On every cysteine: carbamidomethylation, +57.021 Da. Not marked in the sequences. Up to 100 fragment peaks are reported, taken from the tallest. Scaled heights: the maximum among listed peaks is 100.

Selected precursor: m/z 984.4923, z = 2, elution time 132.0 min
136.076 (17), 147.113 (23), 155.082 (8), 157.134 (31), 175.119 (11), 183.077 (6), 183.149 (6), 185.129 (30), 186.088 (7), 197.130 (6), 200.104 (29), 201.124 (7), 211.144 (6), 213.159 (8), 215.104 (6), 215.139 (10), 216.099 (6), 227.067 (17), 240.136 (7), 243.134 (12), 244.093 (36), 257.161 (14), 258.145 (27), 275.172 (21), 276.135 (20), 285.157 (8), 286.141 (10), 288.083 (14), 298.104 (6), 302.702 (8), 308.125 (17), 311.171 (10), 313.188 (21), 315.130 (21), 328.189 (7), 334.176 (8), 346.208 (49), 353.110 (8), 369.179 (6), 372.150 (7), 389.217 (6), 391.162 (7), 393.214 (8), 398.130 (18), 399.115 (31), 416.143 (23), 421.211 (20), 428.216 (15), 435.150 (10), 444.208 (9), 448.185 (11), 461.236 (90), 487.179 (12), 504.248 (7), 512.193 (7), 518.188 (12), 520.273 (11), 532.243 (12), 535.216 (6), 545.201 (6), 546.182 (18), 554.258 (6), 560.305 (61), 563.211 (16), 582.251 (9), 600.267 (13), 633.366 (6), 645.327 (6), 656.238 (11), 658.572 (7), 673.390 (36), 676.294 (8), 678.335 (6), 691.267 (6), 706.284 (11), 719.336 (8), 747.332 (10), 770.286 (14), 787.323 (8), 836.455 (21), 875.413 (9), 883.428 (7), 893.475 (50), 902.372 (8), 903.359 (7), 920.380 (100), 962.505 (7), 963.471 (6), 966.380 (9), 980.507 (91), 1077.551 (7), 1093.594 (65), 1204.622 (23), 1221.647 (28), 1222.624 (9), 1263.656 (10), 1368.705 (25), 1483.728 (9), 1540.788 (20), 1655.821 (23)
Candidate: LAQDGDFQLSGYIVDAQK
ID confidence: high
Mods: none | Molecular formula: C87H134N22O30 | Calculated monoisotopic mass: 1966.9636 Da | Mass error: +3.3 ppm | Matched intensity: 64% | Neutral mass: 1966.970 Da
Annotated peaks:
- 136.076: Y immonium
- 147.113: y1
- 157.134: a2
- 185.129: b2
- 200.104: int AQ
- 201.124: int LS
- 213.159: int IV
- 215.104: int VD
- 216.099: int QD-CO
- 244.093: int QD
- 257.161: y2-H2O
- 258.145: y2-NH3
- 275.172: y2
- 276.135: int FQ
- 286.141: int VDA
- 288.083: int DGD
- 308.125: int SGY
- 313.188: b3
- 315.130: int AQD
- 328.189: int IVD
- 334.176: int GYI
- 346.208: y3
- 372.150: int AQDG
- 389.217: int FQL
- 391.162: int DFQ
- 416.143: int QDGD
- 421.211: int LSGY
- 428.216: b4
- 435.150: int DGDF
- 444.208: y4-NH3
- 448.185: int GDFQ
- 461.236: y4
- 504.248: int DFQL
- 560.305: y5
- 582.251: b6-H2O
- 600.267: b6
- 673.390: y6
- 719.336: a7
- 747.332: b7
- 836.455: y7
- 883.428: y16-H2O 2+
- 893.475: y8
- 962.505: y9-H2O
- 963.471: y9-NH3
- 980.507: y9
- 1093.594: y10
- 1204.622: y11-NH3
- 1221.647: y11
- 1368.705: y12

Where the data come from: Species listed for the study: Caenorhabditis elegans and Homo sapiens. Cleavage enzyme: trypsin. These are HCD spectra acquired on Q Exactive HF.